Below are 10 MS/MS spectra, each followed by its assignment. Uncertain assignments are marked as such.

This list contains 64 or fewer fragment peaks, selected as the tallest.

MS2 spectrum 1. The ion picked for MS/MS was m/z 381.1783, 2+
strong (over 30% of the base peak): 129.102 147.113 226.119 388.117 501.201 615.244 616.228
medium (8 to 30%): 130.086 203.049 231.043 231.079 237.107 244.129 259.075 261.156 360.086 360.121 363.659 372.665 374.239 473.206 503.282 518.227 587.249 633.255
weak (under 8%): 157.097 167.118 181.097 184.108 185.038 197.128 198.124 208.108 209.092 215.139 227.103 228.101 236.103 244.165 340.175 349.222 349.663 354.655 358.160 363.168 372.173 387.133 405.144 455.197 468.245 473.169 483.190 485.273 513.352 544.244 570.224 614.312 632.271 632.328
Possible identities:
- M[+15.9949]E[-18.0106]EAVGK | very likely, 90%
Calculated mass: 760.3425 Da; Precursor mass error: -0.6 ppm; Protein's organism: Homo sapiens
Peaks accounted for: 147.113: y1+, 374.239: y4+, 503.282: y5+, 614.312: y6+, 259.075: b2+, 388.117: b3+, 615.244: b6+, 129.102: y1-H2O+, 130.086: y1-NH3+, 485.273: y5-H2O+, 231.079: a2+, 360.121: a3+, 587.249: a6+, 372.173: p-H2O++, 372.665: p-NH3++

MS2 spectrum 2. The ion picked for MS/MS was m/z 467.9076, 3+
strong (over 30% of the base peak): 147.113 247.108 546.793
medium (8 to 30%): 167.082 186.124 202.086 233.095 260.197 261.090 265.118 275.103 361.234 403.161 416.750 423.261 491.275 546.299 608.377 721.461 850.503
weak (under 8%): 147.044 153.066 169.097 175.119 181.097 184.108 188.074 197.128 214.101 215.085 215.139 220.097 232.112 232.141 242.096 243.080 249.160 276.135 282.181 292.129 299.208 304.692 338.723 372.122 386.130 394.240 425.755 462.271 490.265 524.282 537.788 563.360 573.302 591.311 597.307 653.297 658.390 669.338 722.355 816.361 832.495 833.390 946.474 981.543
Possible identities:
- EYQMELK[+57.0215]YLK | very likely, 90%
Calculated mass: 1400.7010 Da; Precursor mass error: -0.0 ppm; Protein's organism: Homo sapiens
Peaks accounted for: 147.113: y1+, 260.197: y2+, 423.261: y3+, 608.377: y4+, 304.692: y4++, 721.461: y5+, 361.234: y5++, 850.503: y6+, 425.755: y6++, 981.543: y7+, 491.275: y7++, 832.495: y6-H2O+, 416.750: y6-H2O++, 546.299: y8-H2O++, 546.793: y8-NH3++, 275.103: b2-H2O+, 403.161: b3-H2O+, 265.118: a2+, 233.095: internal ME-CO, 243.080: internal ME-H2O, 261.090: internal ME, 292.129: internal YQ, 299.208: internal LK[+57.0215], 462.271: internal LK[+57.0215]Y, 591.311: internal ELK[+57.0215]Y

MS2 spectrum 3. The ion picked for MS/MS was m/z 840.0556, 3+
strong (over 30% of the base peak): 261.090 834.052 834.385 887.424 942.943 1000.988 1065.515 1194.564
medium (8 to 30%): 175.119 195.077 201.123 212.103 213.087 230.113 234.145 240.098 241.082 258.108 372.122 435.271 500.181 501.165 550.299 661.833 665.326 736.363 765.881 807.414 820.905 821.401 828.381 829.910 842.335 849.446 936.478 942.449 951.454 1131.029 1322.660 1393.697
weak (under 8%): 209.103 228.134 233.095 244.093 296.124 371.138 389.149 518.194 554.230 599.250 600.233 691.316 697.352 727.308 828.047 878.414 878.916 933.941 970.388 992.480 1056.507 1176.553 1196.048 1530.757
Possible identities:
- QEMEVQN[+0.9840]QHAKEESLADDLFR | very likely, 95%
Calculated mass: 2517.1442 Da; Precursor mass error: +0.3 ppm; Protein's organism: Homo sapiens
Peaks accounted for: 175.119: y1+, 435.271: y3+, 550.299: y4+, 665.326: y5+, 736.363: y6+, 849.446: y7+, 936.478: y8+, 1065.515: y9+, 1194.564: y10+, 1322.660: y11+, 661.833: y11++, 1393.697: y12+, 697.352: y12++, 1530.757: y13+, 765.881: y13++, 829.910: y14++, 887.424: y15++, 951.454: y16++, 1000.988: y17++, 1131.029: y19++, 258.108: b2+, 389.149: b3+, 518.194: b4+, 1176.553: y10-H2O+, 820.905: y14-H2O++, 821.401: y14-NH3++, 878.414: y15-H2O++, 878.916: y15-NH3++, 942.449: y16-H2O++, 942.943: y16-NH3++, 992.480: y17-NH3++, 1056.507: y18-H2O++, 240.098: b2-H2O+, 241.082: b2-NH3+, 371.138: b3-H2O+, 372.122: b3-NH3+, 500.181: b4-H2O+, 501.165: b4-NH3+, 599.250: b5-H2O+, 600.233: b5-NH3+, 727.308: b6-H2O+, 842.335: b7-H2O+, 970.388: b8-H2O+, 554.230: b9-H2O++, 230.113: a2+, 834.052: p-H2O+++, 834.385: p-NH3+++, 201.123: internal SL, 209.103: internal HA, 228.134: internal VQ, 233.095: internal EM-CO, 244.093: internal QN[+0.9840], 261.090: internal EM

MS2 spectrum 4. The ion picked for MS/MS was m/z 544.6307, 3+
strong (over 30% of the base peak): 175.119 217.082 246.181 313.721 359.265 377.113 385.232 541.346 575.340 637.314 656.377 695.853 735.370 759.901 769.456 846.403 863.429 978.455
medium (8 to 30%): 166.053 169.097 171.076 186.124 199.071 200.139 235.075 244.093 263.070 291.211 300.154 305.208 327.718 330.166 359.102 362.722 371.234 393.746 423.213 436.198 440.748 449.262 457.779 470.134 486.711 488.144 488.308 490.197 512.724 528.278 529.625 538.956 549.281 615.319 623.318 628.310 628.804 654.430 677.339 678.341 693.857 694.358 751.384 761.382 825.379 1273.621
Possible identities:
- IKK[+57.0215]NIDQC[+57.0215]SEIVK | likely, 65%
- IK[+57.0215]KNIDQC[+57.0215]SEIVK | long shot, 5%
Peaks accounted for (best match): 246.181: y2+, 359.265: y3+, 488.308: y4+, 575.340: y5+, 735.370: y6+, 863.429: y7+, 978.455: y8+, 695.853: y11++, 759.901: y12++, 541.346: b4+, 654.430: b5+, 327.718: b5++, 769.456: b6+, 385.232: b6++, 449.262: b7++, 1273.621: b10+, 637.314: b10++, 693.857: b11++, 846.403: y7-NH3+, 423.213: y7-H2O++, 751.384: y12-NH3++, 440.748: b7-NH3++, 628.310: b10-H2O++, 628.804: b10-NH3++, 538.956: p-NH3+++, 199.071: internal SE-H2O, 217.082: internal SE, 244.093: internal DQ, 330.166: internal SEI, 359.102: internal C[+57.0215]SE-H2O, 377.113: internal C[+57.0215]SE, 490.197: internal C[+57.0215]SEI, 528.278: internal K[+57.0215]NID, 694.358: b11++ iso1

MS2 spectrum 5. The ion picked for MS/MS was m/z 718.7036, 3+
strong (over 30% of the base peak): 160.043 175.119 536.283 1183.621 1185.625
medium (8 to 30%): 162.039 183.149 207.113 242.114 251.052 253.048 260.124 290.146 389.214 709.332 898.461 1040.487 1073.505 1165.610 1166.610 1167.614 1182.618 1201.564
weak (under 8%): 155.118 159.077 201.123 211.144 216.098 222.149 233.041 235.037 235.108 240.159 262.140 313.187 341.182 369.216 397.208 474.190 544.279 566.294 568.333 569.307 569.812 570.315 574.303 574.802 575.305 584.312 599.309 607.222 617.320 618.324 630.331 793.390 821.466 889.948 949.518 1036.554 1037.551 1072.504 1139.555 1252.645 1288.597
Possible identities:
- TGTVPIGEFLVNNEDGAHKR | very likely, 90%
Calculated mass: 2153.0865 Da; Precursor mass error: +1.1 ppm; Protein's organism: Homo sapiens
Peaks accounted for: 175.119: y1+, 568.333: y5+, 1040.487: y9+, 1139.555: y10+, 1252.645: y11+, 793.390: y14++, 898.461: y16++, 159.077: b2+, 260.124: b3+, 889.948: y16-NH3++, 242.114: b3-H2O+, 341.182: b4-H2O+, 397.208: internal PIGE, 544.279: internal PIGEF

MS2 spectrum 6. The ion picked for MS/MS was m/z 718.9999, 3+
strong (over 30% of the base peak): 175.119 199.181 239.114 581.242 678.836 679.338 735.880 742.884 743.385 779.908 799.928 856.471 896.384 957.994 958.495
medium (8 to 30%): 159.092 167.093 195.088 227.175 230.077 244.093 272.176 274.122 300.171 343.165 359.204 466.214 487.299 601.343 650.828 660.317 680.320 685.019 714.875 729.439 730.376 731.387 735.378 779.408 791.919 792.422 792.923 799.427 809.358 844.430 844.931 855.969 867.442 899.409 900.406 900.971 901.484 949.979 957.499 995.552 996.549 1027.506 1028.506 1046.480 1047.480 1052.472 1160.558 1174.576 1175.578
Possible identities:
- LC[+57.0215]SLWLENSGVSEVN[+0.9840]GMMK | very likely, 90%
Calculated mass: 2153.9795 Da; Precursor mass error: -0.8 ppm; Protein's organism: Homo sapiens
Peaks accounted for: 466.214: y4+, 581.242: y5+, 680.320: y6+, 809.358: y7+, 896.384: y8+, 1052.472: y10+, 274.122: b2+, 660.317: b5+, 1160.558: b10+, 159.092: imm. W

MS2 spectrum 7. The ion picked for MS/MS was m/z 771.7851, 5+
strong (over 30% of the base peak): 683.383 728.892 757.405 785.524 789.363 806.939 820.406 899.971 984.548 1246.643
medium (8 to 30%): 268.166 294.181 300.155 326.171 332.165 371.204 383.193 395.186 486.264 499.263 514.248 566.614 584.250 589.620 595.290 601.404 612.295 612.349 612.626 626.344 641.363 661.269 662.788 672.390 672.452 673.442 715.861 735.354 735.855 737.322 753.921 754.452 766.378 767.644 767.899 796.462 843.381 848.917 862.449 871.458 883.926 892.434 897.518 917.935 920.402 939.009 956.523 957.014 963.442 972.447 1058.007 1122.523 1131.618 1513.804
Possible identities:
- M[+15.9949]AIN[+0.9840]HTGEKEVLEAVGSC[+57.0215]LGEVGPIDFSTIAIQHSK | very likely, 90%
Calculated mass: 3853.8866 Da; Precursor mass error: +0.6 ppm; Protein's organism: Homo sapiens
Peaks accounted for: 371.204: y3+, 499.263: y4+, 612.349: y5+, 683.383: y6+, 796.462: y7+, 897.518: y8+, 984.548: y9+, 1131.618: y10+, 1246.643: y11+, 728.892: y13++, 486.264: y13+++, 1513.804: y14+, 757.405: y14++, 806.939: y15++, 871.458: y16++, 899.971: y17++, 332.165: b3+, 584.250: b5+, 735.354: b13++, 514.248: b14+++, 820.406: b15++, 848.917: b16++, 892.434: b17++, 595.290: b17+++, 972.447: b18++, 862.449: y16-H2O++, 268.166: b3-CH4SO+, 383.193: b4-CH4SO+, 883.926: b17-NH3++, 963.442: b18-H2O++, 300.155: internal AIN[+0.9840], 326.171: internal PID, 735.855: b13++ iso1

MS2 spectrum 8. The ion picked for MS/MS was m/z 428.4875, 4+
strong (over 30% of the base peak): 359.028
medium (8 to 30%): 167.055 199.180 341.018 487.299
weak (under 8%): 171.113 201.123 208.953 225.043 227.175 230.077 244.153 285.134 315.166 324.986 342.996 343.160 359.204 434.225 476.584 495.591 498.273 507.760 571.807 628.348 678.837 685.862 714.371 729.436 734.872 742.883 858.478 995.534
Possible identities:
- LLGGDLFHENKPSRK | near certain, 99%
Calculated mass: 1709.9213 Da; Precursor mass error: -0.2 ppm; Protein's organism: Homo sapiens
Peaks accounted for: 487.299: y4+, 244.153: y4++, 729.436: y6+, 858.478: y7+, 995.534: y8+, 498.273: y8++, 571.807: y9++, 628.348: y10++, 685.862: y11++, 714.371: y12++, 476.584: y12+++, 742.883: y13++, 495.591: y13+++, 227.175: b2+, 199.180: a2+, 230.077: internal GGD, 343.160: internal LGGD

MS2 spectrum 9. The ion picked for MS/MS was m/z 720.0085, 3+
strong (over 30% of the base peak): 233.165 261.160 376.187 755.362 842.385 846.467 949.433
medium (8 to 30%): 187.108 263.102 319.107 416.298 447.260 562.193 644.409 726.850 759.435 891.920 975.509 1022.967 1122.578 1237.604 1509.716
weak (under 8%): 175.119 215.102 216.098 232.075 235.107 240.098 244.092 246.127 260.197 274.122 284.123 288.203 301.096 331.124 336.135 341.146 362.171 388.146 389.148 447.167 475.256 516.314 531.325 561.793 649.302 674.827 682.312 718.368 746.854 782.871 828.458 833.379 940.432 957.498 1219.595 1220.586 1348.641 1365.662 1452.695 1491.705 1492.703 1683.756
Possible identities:
- LFDVC[+71.0371]GSQDFESDLDRLK | very likely, 90%
Calculated mass: 2157.0048 Da; Precursor mass error: -0.5 ppm; Protein's organism: Homo sapiens
Peaks accounted for: 260.197: y2+, 416.298: y3+, 531.325: y4+, 644.409: y5+, 759.435: y6+, 846.467: y7+, 975.509: y8+, 1122.578: y9+, 561.793: y9++, 1237.604: y10+, 1365.662: y11+, 1452.695: y12+, 726.850: y12++, 1509.716: y13+, 755.362: y13++, 1683.756: y14+, 842.385: y14++, 891.920: y15++, 949.433: y16++, 1022.967: y17++, 682.312: y17+++, 261.160: b2+, 376.187: b3+, 475.256: b4+, 649.302: b5+, 828.458: y7-H2O+, 957.498: y8-H2O+, 1219.595: y10-H2O+, 1220.586: y10-NH3+, 1348.641: y11-NH3+, 674.827: y11-NH3++, 1491.705: y13-H2O+, 1492.703: y13-NH3+, 746.854: y13-NH3++, 833.379: y14-H2O++, 940.432: y16-H2O++, 233.165: a2+, 447.260: a4+, 187.108: internal DV-CO, 215.102: internal DV, 216.098: internal SQ, 232.075: internal C[+71.0371]G, 235.107: internal FD-CO, 244.092: internal QD, 246.127: internal VC[+71.0371]-CO, 263.102: internal FD, 274.122: internal VC[+71.0371], 301.096: internal C[+71.0371]GS-H2O, 319.107: internal C[+71.0371]GS, 331.124: internal SQD, 362.171: internal FDV, 388.146: internal GSQD, 389.148: internal DVC[+71.0371], 447.167: internal C[+71.0371]GSQ

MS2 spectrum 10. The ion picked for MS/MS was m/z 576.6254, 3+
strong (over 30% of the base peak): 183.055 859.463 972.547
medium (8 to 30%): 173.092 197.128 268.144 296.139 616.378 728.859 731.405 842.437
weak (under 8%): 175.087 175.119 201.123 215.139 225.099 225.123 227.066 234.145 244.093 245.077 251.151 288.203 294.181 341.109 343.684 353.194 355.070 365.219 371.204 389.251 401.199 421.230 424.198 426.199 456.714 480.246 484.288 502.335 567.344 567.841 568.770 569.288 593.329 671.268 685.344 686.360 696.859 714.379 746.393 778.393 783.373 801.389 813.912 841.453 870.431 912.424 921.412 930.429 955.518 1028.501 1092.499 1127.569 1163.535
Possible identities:
- TAVSASRN[+0.9840]M[+15.9949]SIIDAFK | very likely, 85%
Calculated mass: 1726.8560 Da; Precursor mass error: -0.9 ppm; Protein's organism: Homo sapiens
Peaks accounted for: 294.181: y2+, 365.219: y3+, 480.246: y4+, 593.329: y5+, 685.344: y12++, 728.859: y13++, 778.393: y14++, 813.912: y15++, 173.092: b2+, 696.859: y13-CH4SO++, 746.393: y14-CH4SO++

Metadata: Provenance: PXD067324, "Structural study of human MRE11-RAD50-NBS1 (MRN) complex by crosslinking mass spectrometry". Origin (species): Homo sapiens. MRN (Expi293F) with 80 bp dsDNA, ATP and ATM crosslinked with BS3, SDS-PAGE, in-gel trypsin digestion, C18 StageTips; EASY-nLC 1200 55 cm C18 column, Orbitrap Exploris 480 DDA top10, stepped HCD; xiSEARCH crosslink search. Digestion was done with trypsin. Acquisition instrument: Orbitrap Exploris 480. Fragments with a clear isotope pattern were recalculated as singly charged ions.